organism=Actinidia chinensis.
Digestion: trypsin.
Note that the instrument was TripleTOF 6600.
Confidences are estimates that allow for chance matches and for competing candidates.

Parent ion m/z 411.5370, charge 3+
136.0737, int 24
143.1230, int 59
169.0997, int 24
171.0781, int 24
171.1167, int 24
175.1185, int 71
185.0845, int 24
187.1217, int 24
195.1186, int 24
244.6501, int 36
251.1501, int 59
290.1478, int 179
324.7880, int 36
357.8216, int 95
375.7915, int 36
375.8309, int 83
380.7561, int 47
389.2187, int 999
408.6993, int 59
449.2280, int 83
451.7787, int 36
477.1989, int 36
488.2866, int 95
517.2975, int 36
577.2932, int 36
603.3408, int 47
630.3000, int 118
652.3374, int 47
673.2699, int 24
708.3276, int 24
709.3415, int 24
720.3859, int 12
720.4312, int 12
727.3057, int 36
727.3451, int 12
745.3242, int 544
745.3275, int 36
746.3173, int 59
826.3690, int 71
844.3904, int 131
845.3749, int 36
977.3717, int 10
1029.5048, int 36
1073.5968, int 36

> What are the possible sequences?
LHTYDDVVDR (high, 99%)

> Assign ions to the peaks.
{"136.0737": "Y immonium", "175.1185": "y1", "244.6501": "y4++", "251.1501": "b2", "290.1478": "y2", "389.2187": "y3", "488.2866": "y4", "630.3000": "b5", "727.3057": "b6-H2O", "745.3242": "b6", "826.3690": "b7-H2O", "844.3904": "b7"}

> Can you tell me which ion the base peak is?
m/z 389.2187 is y3: the last 3 residues (VDR), charge 1+.